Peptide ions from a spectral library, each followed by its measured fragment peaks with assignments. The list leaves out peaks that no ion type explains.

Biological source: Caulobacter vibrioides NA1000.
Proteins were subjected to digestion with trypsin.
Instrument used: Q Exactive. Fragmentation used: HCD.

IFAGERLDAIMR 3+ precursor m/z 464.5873
102.055 (30) <imm(E)>
104.053 (42) <imm(M)>
120.081 (574) <imm(F)>
158.092 (43) <y1-NH3+>
175.119 (211) <y1+>
187.071 (26) <GE internal>
233.165 (446) <a2+>
261.160 (97) <b2+>
289.133 (46) <y2-NH3+>
306.159 (28) <y2+>
437.751 (56) <y7++>
490.280 (167) <y4+>
530.782 (131) <y9++>
557.789 (37) <y10-NH3++>
566.300 (999) <y10++>
605.309 (49) <y5+>
631.323 (37) <y11-NH3++>
639.834 (628) <y11++>
718.389 (47) <y6+>
Confidence in the match: high

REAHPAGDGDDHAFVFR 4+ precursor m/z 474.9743
141.102 (134) <PA-CO internal>
169.097 (105) <PA internal>
175.119 (246) <y1+>
247.626 (62) <b4++>
253.093 (60) <DH internal>
305.160 (107) <y2-NH3+>
322.187 (113) <y2+>
329.192 (64) <a3+>
357.187 (187) <b3+>
420.178 (150) <b12+++>
421.255 (139) <y3+>
466.255 (424) <a4+>
468.551 (185) <y13+++>
494.246 (999) <b4+>
503.720 (159) <b10++>
532.253 (167) <y9++>
561.235 (417) <b11++>
568.325 (511) <y4+>
618.274 (197) <y11++>
639.361 (592) <y5+>
653.791 (240) <y12++>
Confidence in the match: high

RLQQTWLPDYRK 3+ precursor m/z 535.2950
129.102 (506) <y1-H2O+>
130.086 (141) <y1-NH3+>
147.113 (199) <y1+>
159.091 (590) <imm(W)>
339.682 (420) <y5++>
466.276 (695) <y3+>
526.310 (143) <b4+>
581.307 (111) <y4+>
609.348 (120) <b5-H2O+>
627.356 (519) <b5+>
678.356 (999) <y5+>
785.439 (130) <a6+>
791.442 (142) <y6+>
813.435 (497) <b6+>
Confidence in the match: high

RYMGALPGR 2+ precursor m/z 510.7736
86.097 (999) <imm(L/I)>
104.053 (135) <imm(M)>
112.087 (234) <imm(R-NH3)>
136.075 (228) <imm(Y)>
157.108 (179) <y1-H2O+>
158.092 (99) <y1-NH3+>
175.119 (515) <y1+>
312.167 (275) <y3-NH3+>
502.260 (414) <precursor-NH3++>
579.273 (106) <b5+>
664.361 (134) <a6+>
692.354 (211) <b6+>
864.437 (116) <y8+>
Confidence in the match: high